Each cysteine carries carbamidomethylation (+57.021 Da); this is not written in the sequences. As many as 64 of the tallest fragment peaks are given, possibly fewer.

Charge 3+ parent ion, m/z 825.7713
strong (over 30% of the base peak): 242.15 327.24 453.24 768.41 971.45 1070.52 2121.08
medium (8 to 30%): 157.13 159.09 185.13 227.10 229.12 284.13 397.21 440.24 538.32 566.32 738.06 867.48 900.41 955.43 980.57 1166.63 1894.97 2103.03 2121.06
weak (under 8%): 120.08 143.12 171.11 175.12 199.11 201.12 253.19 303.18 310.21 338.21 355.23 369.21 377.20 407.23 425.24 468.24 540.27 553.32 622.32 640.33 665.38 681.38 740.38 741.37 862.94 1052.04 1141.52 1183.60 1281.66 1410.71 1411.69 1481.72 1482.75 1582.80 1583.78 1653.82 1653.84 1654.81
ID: LAGLPEGLAATAEDWLVSQLHQR
Confidence: 0.99
Modifications: none; Formula: C110H175N31O34; Calculated monoisotopic mass: 2474.2918 Da; Precursor mass error: +0.1 ppm; Share of listed intensity explained: 63%; Bond coverage: 19 of 22; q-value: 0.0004; Protein's organism: Trypanosoma brucei; Order taken from the database: L1-A2, P5-E6, G7-L8
Ion assignments: 143.12 [internal GL-CO] | 157.13 [a2] | 159.09 [imm. W] | 171.11 [internal GL] | 175.12 [y1] | 185.13 [b2] | 199.11 [internal PE-CO] | 227.10 [internal PE] | 242.15 [b3] | 284.13 [internal PEG] | 303.18 [y2] | 327.24 [a4] | 355.23 [b4] | 397.21 [internal GLPE] | 425.24 [y7-H2O 2+] | 440.24 [y3] | 468.24 [internal PEGLA] | 553.32 [y4] | 681.38 [y5] | 741.37 [y12 2+] | 768.41 [y6] | 862.94 [y15 2+] | 867.48 [y7] | 980.57 [y8] | 1052.04 [y19-H2O 2+] | 1166.63 [y9] | 1281.66 [y10] | 1410.71 [y11] | 1481.72 [y12] | 1582.80 [y13] | 1653.84 [y14] | 1894.97 [y17] | 2103.03 [y19-H2O] | 2121.08 [y19]

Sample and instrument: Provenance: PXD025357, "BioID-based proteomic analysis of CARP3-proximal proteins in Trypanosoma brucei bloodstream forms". Sample: Trypanosoma brucei. Experimental condition: material: cells; time: bloodstream form. Proteolysis was carried out with trypsin. What were the spectra measured on? Q Exactive. Where isotope peaks gave a fragment's charge, it was converted to its singly charged m/z.